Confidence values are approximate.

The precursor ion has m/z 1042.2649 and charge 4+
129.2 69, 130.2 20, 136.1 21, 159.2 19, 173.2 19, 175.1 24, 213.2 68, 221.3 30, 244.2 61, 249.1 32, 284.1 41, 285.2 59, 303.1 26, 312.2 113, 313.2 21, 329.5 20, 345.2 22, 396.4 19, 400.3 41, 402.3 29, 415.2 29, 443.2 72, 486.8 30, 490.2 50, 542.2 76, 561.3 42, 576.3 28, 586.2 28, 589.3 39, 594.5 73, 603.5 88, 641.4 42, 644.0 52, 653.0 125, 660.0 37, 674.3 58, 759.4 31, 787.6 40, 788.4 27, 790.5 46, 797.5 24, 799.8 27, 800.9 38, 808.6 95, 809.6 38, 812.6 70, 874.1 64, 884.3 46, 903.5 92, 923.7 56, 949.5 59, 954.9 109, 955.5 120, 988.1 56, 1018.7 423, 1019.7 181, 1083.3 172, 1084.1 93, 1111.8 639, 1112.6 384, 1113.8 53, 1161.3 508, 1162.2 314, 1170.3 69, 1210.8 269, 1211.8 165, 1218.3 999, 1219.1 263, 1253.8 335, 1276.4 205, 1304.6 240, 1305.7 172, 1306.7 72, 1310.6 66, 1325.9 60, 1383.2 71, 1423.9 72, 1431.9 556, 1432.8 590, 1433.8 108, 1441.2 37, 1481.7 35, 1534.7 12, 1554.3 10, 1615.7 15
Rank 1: KSPASTFALSSQVPDVMVVGEPTLMGGEFGDEDERLITR
Match confidence: 90%
Runners-up: none
Elemental formula: C180H289N47O62S2
Bonds covered: 15 of 38
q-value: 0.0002
Neutral mass: 4165.030 Da
Order taken from the database: K1-A8, S10-Q12, P22-M25, G26-D33, E34-T38
Peak labels:
y1 175.1
y6 787.6
y14²⁺ 797.5
y18²⁺ 1018.7
y19²⁺ 1083.3
y20²⁺ 1111.8
y21²⁺ 1161.3
y22²⁺ 1210.8
y23²⁺ 1276.4
y24²⁺ 1325.9
y25²⁺ 1383.2
y26²⁺ 1431.9
y26³⁺ 954.9
b8 790.5
b9 903.5
b12²⁺ 603.5
b13 1304.6
b13²⁺ 653.0
b16²⁺ 808.6
b17²⁺ 874.1
y5-NH3 641.4
a3 285.2
b13 13C 1305.7

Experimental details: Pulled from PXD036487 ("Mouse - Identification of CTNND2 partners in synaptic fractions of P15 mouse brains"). Source species: Mus musculus. Sample details: strain: Swiss; material: brain synaptic membrane fraction; time: postnatal day 15. Proteins were digested with trypsin. Fragment spectra were generated by HCD and measured on Orbitrap Fusion. Low-resolution MS/MS; allow 0.5 m/z on fragment masses.